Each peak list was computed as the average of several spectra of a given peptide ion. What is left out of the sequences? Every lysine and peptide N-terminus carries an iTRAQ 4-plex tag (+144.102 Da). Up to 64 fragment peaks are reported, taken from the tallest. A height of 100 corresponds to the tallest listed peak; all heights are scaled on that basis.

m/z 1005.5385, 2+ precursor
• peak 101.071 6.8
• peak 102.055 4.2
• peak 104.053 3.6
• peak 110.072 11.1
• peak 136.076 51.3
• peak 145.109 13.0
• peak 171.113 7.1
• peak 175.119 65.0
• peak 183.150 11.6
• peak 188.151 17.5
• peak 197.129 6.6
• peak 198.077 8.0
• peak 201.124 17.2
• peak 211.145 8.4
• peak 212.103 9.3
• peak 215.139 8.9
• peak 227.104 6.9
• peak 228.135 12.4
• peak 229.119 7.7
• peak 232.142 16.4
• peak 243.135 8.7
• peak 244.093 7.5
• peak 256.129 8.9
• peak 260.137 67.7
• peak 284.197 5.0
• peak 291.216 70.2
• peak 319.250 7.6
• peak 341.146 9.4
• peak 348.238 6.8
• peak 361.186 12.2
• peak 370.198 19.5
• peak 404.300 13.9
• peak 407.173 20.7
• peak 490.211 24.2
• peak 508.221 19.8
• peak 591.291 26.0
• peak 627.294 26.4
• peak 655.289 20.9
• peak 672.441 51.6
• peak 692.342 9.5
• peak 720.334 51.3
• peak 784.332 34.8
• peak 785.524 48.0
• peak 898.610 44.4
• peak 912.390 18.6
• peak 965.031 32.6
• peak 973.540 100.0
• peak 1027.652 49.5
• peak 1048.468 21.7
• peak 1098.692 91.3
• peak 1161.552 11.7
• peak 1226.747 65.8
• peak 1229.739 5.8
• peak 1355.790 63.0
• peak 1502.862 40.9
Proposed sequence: DM[+15.9949]TFEQAEILALTVLR
Certainty: 0.99
Calculated mass: 2009.0625 Da; Matched intensity: 74%; Backbone bonds with an ion: 11 of 15
What each peak is:
175.119 → y1
672.441 → y6
785.524 → y7
898.610 → y8
1027.652 → y9
1098.692 → y10
1226.747 → y11
1355.790 → y12
1502.862 → y13
260.137 → b1
407.173 → b2
508.221 → b3
655.289 → b4
784.332 → b5
912.390 → b6
490.211 → b3-H2O
591.291 → b4-CH4SO
720.334 → b5-CH4SO
1048.468 → b8-CH4SO
1161.552 → b9-CH4SO
232.142 → a1
627.294 → a4
973.540 → precursor-CH4SO++
197.129 → LT-H2O internal
201.124 → TV internal
215.139 → LT internal
243.135 → EI internal
101.071 → immonium Q
102.055 → immonium E
104.053 → immonium M
145.109 → intact tag

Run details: The biological material was derived from Plasmodium falciparum. These are HCD spectra.